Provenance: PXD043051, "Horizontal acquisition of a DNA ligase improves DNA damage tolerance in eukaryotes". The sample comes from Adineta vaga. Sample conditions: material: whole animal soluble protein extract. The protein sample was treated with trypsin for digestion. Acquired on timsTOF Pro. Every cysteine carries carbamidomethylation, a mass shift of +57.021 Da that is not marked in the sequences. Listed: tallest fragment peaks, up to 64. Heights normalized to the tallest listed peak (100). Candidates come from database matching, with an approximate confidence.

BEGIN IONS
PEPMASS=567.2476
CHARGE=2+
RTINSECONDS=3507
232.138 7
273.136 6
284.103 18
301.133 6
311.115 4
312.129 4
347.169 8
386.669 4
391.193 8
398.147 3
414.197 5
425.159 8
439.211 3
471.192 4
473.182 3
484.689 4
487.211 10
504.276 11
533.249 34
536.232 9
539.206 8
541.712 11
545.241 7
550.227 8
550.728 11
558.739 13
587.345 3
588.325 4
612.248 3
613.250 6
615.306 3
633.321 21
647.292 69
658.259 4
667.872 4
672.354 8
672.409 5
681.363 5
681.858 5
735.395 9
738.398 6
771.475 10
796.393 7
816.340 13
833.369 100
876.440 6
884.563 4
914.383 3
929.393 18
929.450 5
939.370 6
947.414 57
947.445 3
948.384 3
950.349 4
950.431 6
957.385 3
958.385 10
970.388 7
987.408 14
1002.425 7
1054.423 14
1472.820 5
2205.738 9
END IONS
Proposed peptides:
  WNWNWDGR, probability 99%
PTMs: none; Formula: C53H64N16O13; Calculated mass: 1132.4839 Da; Precursor mass error: -2.8 ppm; Matched intensity: 52%; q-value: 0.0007; Measured neutral mass: 1132.481 Da; Stretches of unproven order: G7-R8
Matched peaks:
  232.138 y_2+
  273.136 a_2+
  284.103 b_2-NH3+
  301.133 b_2+
  347.169 y_3+
  473.182 internal-NWDG
  487.211 b_3+
  533.249 y_4+
  558.739 p-NH3++
  647.292 y_5+
  816.340 y_6-NH3+
  833.369 y_6+
  929.393 y_7-H2O+
  947.414 y_7+